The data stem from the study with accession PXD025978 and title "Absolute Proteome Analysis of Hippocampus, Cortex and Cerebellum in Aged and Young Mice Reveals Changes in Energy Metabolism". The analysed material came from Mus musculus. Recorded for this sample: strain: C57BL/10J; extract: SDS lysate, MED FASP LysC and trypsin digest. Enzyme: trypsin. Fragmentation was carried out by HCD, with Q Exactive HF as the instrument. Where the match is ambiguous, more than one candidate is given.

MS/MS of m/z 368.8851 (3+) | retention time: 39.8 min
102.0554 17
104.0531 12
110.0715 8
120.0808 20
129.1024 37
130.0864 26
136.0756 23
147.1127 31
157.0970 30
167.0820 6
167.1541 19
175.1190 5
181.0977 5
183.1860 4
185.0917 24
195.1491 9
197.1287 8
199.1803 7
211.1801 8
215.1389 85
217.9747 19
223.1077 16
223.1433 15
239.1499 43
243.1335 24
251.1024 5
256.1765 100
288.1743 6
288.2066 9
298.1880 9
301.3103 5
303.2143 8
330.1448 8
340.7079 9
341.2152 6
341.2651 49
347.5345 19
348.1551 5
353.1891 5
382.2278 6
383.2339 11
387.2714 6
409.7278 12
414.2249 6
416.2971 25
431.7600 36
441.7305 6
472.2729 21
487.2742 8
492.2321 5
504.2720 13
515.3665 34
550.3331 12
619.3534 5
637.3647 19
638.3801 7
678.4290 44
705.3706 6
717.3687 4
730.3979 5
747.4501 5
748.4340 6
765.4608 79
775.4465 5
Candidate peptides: {"LEPSYVIRK": 0.99}
Monoisotopic mass: 1103.6339 Da
Backbone bonds with an ion: 7 of 8
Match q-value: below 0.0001
From protein: Vacuolar protein sorting-associated protein 11 homolog (Vps11, Q91W86)
Location: 418-426
Precursor neutral mass: 1103.633 Da
Assigned peaks: 102.0554 [imm. E] | 129.1024 [y1-H2O] | 130.0864 [y1-NH3] | 136.0756 [imm. Y] | 147.1127 [y1] | 215.1389 [a2] | 243.1335 [b2] | 288.1743 [y7+++] | 303.2143 [y2] | 330.1448 [int(PSY-H2O)] | 348.1551 [int(PSY)] | 383.2339 [y6++] | 416.2971 [y3] | 431.7600 [y7++] | 487.2742 [y8-H2O++] | 515.3665 [y4] | 678.4290 [y5] | 747.4501 [y6-H2O] | 748.4340 [y6-NH3] | 765.4608 [y6]